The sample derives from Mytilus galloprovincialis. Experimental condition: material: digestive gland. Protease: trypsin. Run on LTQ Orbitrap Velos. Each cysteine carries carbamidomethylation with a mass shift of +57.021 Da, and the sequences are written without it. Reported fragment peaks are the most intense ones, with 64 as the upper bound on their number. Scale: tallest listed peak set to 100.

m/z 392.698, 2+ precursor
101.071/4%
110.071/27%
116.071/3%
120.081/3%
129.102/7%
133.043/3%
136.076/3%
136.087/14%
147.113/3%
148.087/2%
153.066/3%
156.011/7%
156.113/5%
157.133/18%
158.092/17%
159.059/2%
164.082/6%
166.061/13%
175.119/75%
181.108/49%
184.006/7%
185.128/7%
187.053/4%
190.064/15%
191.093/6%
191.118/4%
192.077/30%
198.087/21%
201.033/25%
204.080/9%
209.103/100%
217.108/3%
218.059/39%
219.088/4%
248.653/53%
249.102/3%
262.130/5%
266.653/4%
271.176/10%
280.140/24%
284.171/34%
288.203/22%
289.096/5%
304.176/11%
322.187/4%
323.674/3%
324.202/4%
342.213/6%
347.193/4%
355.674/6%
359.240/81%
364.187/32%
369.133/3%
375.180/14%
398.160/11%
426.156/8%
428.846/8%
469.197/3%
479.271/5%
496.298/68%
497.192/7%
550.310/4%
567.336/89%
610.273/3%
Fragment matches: imm. H 110.07, imm. C(cam) 133.04, internal-AL-28 157.13, y(1)-17 158.09, y(1) 175.12, internal-AH-28 181.11, internal-AL 185.13, a(2) 190.06, internal-AH 209.10, b(2) 218.06, y(4)^2 248.65, b(5)^2 249.10, y(2)-17 271.18, internal-AHA 280.14, y(5)^2 284.17, y(2) 288.20, b(3) 289.10, internal-HAL 322.19, y(3)-17 342.21, y(6)-17^2 355.67, y(3) 359.24, y(6)^2 364.19, internal-CAH 369.13, a(4) 398.16, b(4) 426.16, a(5) 469.20, y(4)-17 479.27, y(4) 496.30, b(5) 497.19, y(5)-17 550.31, y(5) 567.34, b(6) 610.27
Rank 1: GCAHALR, very strong
Mods: only the fixed ones | Calculated monoisotopic mass: 783.3810 Da | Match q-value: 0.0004 | Source protein: Adenosylhomocysteinase (MGAL_10B091492, A0A8B6DSL8) | Observed mass: 783.381 Da